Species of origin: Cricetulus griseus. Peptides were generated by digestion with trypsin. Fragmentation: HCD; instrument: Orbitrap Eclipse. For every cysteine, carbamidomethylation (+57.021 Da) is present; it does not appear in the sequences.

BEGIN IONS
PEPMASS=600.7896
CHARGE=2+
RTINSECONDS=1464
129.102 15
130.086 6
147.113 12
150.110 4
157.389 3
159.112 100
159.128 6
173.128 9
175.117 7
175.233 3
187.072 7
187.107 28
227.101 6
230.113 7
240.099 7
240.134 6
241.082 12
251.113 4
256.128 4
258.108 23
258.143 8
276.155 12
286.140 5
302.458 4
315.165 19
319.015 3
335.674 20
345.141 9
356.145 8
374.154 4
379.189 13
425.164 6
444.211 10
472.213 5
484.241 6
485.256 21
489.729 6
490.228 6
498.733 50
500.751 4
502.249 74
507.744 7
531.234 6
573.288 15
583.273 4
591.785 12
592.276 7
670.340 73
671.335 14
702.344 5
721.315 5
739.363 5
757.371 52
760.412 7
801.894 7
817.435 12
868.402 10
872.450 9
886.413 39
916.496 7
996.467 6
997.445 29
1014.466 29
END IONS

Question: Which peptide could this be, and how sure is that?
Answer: SVQESPAPEEK
P(correct): 99%

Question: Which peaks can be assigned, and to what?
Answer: 129.102 (y1-H2O), 130.086 (y1-NH3), 147.113 (y1), 159.112 (a2), 187.107 (b2), 227.101 (int PE), 230.113 (int QE-CO), 240.099 (int QE-H2O), 256.128 (int SPA), 258.108 (int QE), 258.143 (y2-H2O), 276.155 (y2), 315.165 (b3), 335.674 (y6++), 345.141 (int QES), 356.145 (int PEE), 379.189 (y7++), 444.211 (b4), 484.241 (y4-H2O), 498.733 (y9-H2O++), 502.249 (y4), 507.744 (y9++), 531.234 (b5), 573.288 (y5), 591.785 (parent-H2O++), 592.276 (parent-NH3++), 670.340 (y6), 739.363 (y7-H2O), 757.371 (y7), 868.402 (y8-H2O), 886.413 (y8), 996.467 (y9-H2O), 997.445 (y9-NH3), 1014.466 (y9)

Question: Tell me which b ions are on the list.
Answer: b2, b3, b4 and b5.

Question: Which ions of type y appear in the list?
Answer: y1, y2, y4, y5, y6, y7, y8 and y9.